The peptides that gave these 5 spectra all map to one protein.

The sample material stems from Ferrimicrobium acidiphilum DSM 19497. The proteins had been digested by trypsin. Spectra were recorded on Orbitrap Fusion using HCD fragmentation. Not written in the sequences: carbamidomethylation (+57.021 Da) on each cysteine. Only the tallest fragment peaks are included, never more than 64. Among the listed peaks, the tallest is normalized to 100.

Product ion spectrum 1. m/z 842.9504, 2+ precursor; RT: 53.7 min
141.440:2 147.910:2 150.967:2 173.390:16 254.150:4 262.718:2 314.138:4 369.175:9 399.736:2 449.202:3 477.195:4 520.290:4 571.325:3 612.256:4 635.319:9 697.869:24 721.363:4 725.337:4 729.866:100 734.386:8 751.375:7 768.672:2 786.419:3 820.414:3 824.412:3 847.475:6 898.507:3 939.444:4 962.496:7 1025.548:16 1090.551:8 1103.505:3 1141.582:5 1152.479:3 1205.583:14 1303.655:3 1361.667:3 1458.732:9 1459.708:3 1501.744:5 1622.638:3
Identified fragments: 520.29 = y(4), 635.32 = y(5) +D, 734.39 = y(6) +V, 847.48 = y(7) +L, 962.50 = y(8) +D, 1090.55 = y(9) +Q, 1205.58 = y(10) +D, 1361.67 = y(12) +GV, 1458.73 = y(13) +P, 729.87 = y(13)^2, 786.42 = y(14)^2 +L, 1141.58 = y(10)-64, 697.87 = y(13)-64^2, 721.36 = y(13)-17^2, 820.41 = b(8)-18, 254.15 = internal PGV, 369.18 = internal PGVD
Suggested sequence: LLPGVDQDLVDVM(ox)VR
ID confidence: 99%

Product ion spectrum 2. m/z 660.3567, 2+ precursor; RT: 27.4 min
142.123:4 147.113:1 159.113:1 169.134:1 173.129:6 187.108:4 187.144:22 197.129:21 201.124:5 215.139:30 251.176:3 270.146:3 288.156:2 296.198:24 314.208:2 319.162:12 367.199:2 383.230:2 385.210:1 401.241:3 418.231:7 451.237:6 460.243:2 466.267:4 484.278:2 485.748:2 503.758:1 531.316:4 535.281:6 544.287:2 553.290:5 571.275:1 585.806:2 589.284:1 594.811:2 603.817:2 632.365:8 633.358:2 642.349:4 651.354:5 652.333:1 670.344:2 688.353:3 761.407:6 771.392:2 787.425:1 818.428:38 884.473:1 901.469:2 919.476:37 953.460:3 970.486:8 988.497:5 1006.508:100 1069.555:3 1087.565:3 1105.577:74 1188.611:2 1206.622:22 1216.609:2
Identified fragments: 147.11 = y(1) +K, 319.16 = y(3) +GD, 418.23 = y(4) +V, 531.32 = y(5) +L, 632.37 = y(6) +T, 761.41 = y(7) +E, 818.43 = y(8) +G, 919.48 = y(9) +T, 460.24 = y(9)^2, 1006.51 = y(10) +S, 503.76 = y(10)^2, 1105.58 = y(11) +V, 553.29 = y(11)^2, 1206.62 = y(12) +T, 603.82 = y(12)^2, 215.14 = b(2) +IT, 314.21 = b(3) +V, 401.24 = b(4) +S, 688.35 = b(7) +TGE, 901.47 = y(9)-18, 451.24 = y(9)-18^2, 988.50 = y(10)-18, 1087.57 = y(11)-18, 544.29 = y(11)-18^2, 1188.61 = y(12)-18, 594.81 = y(12)-18^2, 197.13 = b(2)-18, 296.20 = b(3)-18, 383.23 = b(4)-18, 484.28 = b(5)-18, 670.34 = b(7)-18, 771.39 = b(8)-18, 884.47 = b(9)-18, 187.14 = a(2), 651.35 = precursor-18^2, 159.11 = internal VS-28, 173.13 = internal TV-28, 187.11 = internal VS, 201.12 = internal TV, 270.15 = internal TVS-18, 288.16 = internal TVS, 385.21 = internal LVGD
Suggested sequence: ITVSTGETLVGDK
ID confidence: 99%

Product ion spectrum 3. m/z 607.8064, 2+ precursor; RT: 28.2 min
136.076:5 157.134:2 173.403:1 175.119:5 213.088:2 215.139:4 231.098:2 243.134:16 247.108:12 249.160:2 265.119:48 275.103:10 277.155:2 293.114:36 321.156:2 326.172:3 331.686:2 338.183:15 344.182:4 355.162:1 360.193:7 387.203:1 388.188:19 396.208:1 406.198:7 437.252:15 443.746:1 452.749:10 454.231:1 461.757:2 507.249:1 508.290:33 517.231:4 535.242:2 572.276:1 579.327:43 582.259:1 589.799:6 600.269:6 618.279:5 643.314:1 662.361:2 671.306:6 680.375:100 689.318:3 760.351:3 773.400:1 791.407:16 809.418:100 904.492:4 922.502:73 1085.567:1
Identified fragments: 175.12 = y(1) +R, 338.18 = y(2) +Y, 437.25 = y(3) +V, 508.29 = y(4) +A, 579.33 = y(5) +A, 680.38 = y(6) +T, 809.42 = y(7) +E, 922.50 = y(8) +L, 461.76 = y(8)^2, 1085.57 = y(9) +Y, 293.11 = b(2) +EY, 406.20 = b(3) +L, 535.24 = b(4) +E, 321.16 = y(2)-17, 662.36 = y(6)-18, 331.69 = y(6)-18^2, 791.41 = y(7)-18, 396.21 = y(7)-18^2, 904.49 = y(8)-18, 452.75 = y(8)-18^2, 275.10 = b(2)-18, 388.19 = b(3)-18, 517.23 = b(4)-18, 618.28 = b(5)-18, 689.32 = b(6)-18, 760.35 = b(7)-18, 265.12 = a(2), 507.25 = a(4), 213.09 = internal ET-18, 215.14 = internal LE-28, 231.10 = internal ET, 243.13 = internal LE, 249.16 = internal YL-28, 277.16 = internal YL, 326.17 = internal LET-18, 344.18 = internal LET, 136.08 = imm. Y
Suggested sequence: EYLETAAVYR
ID confidence: 99%

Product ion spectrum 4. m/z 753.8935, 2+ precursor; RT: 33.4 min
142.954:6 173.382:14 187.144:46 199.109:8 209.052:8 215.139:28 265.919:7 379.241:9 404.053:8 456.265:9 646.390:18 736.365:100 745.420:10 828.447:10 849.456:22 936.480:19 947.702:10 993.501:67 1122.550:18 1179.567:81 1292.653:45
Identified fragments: 736.37 = y(6), 849.46 = y(7) +L, 936.48 = y(8) +S, 993.50 = y(9) +G, 1122.55 = y(10) +E, 1179.57 = y(11) +G, 1292.65 = y(12) +L, 215.14 = b(2) +TI, 187.14 = a(2)
Suggested sequence: TILGEGSLPVDYSR
ID confidence: 99%

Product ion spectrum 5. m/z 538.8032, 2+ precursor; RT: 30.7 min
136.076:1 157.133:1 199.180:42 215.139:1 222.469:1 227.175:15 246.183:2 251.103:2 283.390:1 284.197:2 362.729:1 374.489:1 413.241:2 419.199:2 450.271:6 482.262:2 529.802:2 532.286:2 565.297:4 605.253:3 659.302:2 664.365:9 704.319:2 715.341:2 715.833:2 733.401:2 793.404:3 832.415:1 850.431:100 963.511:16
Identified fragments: 246.18 = y(2) +VK, 450.27 = y(4) +GF, 565.30 = y(5) +D, 664.37 = y(6) +V, 793.40 = y(7) +E, 850.43 = y(8) +G, 963.51 = y(9) +I, 482.26 = y(9)^2, 227.18 = b(2) +II, 284.20 = b(3) +G, 413.24 = b(4) +E, 832.42 = y(8)-18, 199.18 = a(2), 529.80 = precursor-18^2
Suggested sequence: IIGEVDGFVK
ID confidence: 99%

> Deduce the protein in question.
Dihydrolipoyl dehydrogenase (lpdG, A0A0D8FY79).

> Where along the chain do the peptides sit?
EYLETAAVYR (55-64), ITVSTGETLVGDK (125-137), LLPGVDQDLVDVMVR (207-221), TILGEGSLPVDYSR (328-341), IIGEVDGFVK (384-393).

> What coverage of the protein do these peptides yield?
Of 462 residues, they cover 62 (13%).